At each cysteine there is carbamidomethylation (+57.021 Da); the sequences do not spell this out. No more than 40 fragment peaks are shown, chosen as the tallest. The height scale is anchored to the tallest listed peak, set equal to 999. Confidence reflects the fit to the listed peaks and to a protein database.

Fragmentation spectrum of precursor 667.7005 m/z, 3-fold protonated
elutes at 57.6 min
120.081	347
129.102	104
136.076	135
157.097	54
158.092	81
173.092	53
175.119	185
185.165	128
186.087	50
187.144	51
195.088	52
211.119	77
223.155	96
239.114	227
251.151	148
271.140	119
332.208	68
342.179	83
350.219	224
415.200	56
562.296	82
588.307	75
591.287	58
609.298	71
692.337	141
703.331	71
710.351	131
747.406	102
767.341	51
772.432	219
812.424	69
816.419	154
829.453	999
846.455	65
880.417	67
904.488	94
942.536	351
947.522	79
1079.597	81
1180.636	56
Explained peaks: {"y1-17": 158.092, "int(TA)": 173.092, "y1": 175.119, "a2": 185.165, "int(HT-28)": 211.119, "int(LH-28)": 223.155, "int(HT)": 239.114, "int(LH)": 251.151, "b3-18": 332.208, "b3": 350.219, "y5": 562.296, "y7": 772.432, "y8-17": 812.424, "y8": 829.453, "b9-18": 904.488, "y9": 942.536, "y10": 1079.597, "y11": 1180.636}
Proposed sequence: VLHTAEGITHIGPLNTTAR - 90%
Chemical formula: C87H145N27O27 | Error: -0.3 ppm | Bonds covered: 8 of 18 | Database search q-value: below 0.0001 | Protein: 2-dehydropantoate 2-reductase (panE, B4EU39) | Residues: 134-152 | Protein's organism: Proteus mirabilis | Neutral mass: 2000.080 Da

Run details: The study's record names Candida albicans and Proteus mirabilis HI4320. Sample conditions: strain: HI4320; medium: KBM cell culture medium; treatment: none (unconditioned medium); time: 5 h. Enzymatic digestion was performed using trypsin. MS used: Q Exactive HF.